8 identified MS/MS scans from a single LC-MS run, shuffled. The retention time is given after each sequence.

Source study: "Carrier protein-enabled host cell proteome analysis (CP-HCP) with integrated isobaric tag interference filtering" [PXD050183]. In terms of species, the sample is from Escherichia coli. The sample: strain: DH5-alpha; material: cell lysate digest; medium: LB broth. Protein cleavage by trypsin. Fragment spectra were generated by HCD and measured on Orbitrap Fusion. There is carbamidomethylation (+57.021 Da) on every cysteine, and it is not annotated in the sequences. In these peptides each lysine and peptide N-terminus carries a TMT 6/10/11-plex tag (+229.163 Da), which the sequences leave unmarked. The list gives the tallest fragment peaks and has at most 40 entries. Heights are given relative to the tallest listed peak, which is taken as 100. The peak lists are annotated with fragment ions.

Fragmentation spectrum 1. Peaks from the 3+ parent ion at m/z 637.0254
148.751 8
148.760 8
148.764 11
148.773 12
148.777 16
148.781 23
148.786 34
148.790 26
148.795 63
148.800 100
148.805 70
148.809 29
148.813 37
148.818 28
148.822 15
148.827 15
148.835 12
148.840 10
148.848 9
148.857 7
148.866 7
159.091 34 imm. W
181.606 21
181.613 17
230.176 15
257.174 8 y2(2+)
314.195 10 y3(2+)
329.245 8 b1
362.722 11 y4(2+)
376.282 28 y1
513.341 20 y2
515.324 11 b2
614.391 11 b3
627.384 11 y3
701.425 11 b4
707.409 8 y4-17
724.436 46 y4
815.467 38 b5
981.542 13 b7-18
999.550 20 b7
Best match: VWVSNPSWPNHK
Certainty: high
RT: 28.8 min

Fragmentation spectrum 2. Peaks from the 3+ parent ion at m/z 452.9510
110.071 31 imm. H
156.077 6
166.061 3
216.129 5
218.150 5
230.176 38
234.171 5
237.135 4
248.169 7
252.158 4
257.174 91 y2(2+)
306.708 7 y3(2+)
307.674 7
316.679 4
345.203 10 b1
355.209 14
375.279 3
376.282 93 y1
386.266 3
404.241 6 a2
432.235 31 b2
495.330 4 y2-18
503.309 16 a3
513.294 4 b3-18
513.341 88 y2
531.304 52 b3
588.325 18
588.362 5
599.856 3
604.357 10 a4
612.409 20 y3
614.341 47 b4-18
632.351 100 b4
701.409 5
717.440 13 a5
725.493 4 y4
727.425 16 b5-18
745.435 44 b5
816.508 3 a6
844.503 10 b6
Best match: DSVTLVHK
Certainty: high
RT: 7.7 min

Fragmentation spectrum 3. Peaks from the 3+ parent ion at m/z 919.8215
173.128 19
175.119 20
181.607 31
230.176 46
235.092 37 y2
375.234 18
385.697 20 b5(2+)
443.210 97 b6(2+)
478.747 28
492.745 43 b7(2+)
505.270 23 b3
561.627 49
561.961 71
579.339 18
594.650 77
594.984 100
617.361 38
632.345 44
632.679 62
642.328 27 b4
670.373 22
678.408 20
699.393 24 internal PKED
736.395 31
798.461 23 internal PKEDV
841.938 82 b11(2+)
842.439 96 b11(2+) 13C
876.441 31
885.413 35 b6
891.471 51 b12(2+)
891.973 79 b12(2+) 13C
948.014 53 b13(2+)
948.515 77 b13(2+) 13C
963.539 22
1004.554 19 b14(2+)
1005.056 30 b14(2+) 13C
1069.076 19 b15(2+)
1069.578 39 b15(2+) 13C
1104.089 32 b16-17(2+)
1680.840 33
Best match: SGMHQDVPKEDVIIESVTVSE
Certainty: high
RT: 58.2 min

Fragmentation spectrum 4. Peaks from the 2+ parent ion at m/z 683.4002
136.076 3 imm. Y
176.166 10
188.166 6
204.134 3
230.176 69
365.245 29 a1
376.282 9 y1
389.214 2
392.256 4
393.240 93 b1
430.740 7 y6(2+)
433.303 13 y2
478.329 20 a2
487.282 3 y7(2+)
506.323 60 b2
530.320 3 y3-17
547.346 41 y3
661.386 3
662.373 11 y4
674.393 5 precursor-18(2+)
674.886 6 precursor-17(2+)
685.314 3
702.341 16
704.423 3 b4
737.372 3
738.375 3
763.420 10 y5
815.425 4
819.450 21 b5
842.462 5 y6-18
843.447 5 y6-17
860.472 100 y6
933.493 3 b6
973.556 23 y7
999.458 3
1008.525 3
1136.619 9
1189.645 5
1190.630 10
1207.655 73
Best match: YLPTDNGK
Certainty: high
RT: 9.7 min

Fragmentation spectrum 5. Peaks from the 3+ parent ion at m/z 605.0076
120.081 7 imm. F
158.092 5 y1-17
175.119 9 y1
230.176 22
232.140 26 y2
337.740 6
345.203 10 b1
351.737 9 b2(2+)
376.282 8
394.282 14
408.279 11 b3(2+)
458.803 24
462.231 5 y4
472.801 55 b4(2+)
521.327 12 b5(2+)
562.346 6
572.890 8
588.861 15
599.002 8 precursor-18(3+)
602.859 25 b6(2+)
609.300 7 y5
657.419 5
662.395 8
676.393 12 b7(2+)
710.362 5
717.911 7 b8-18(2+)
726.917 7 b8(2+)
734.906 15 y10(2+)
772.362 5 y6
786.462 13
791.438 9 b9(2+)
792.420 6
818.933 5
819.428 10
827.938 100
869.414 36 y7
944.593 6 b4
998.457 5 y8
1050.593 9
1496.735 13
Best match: DKLEPYFTEGR
Certainty: high
RT: 17.5 min

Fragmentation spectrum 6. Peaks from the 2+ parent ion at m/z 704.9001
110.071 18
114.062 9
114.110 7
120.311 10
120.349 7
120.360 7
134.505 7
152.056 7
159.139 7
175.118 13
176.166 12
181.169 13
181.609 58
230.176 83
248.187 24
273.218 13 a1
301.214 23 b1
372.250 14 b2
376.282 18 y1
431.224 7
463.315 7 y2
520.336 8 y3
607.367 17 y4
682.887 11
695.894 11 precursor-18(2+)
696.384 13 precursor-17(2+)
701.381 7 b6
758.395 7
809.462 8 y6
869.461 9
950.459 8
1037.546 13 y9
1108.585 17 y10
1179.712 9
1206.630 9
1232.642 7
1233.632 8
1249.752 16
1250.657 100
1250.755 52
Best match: AAGGNTTSGSK
Certainty: high
RT: 4.0 min

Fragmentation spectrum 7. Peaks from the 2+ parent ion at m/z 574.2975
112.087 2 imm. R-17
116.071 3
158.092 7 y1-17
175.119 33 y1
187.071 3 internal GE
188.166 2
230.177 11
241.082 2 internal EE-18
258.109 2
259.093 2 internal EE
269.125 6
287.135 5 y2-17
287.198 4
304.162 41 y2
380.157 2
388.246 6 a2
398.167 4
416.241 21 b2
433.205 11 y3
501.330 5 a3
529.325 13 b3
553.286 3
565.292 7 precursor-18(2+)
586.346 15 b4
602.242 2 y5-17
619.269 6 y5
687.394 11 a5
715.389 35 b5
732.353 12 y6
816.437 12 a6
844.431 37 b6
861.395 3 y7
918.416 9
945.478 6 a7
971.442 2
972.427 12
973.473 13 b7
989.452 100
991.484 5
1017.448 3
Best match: GEIGEEER
Certainty: high
RT: 4.6 min

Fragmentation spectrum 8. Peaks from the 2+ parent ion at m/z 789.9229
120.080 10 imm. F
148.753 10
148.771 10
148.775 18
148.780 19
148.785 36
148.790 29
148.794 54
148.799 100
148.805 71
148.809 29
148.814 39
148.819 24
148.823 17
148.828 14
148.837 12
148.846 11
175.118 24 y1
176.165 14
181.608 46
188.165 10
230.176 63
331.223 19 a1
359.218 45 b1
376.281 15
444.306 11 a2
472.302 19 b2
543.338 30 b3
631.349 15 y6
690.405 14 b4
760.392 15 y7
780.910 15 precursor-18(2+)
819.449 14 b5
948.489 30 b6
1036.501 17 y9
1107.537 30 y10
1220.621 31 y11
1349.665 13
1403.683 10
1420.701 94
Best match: EIAFEELGSQAR
Certainty: high
RT: 29.2 min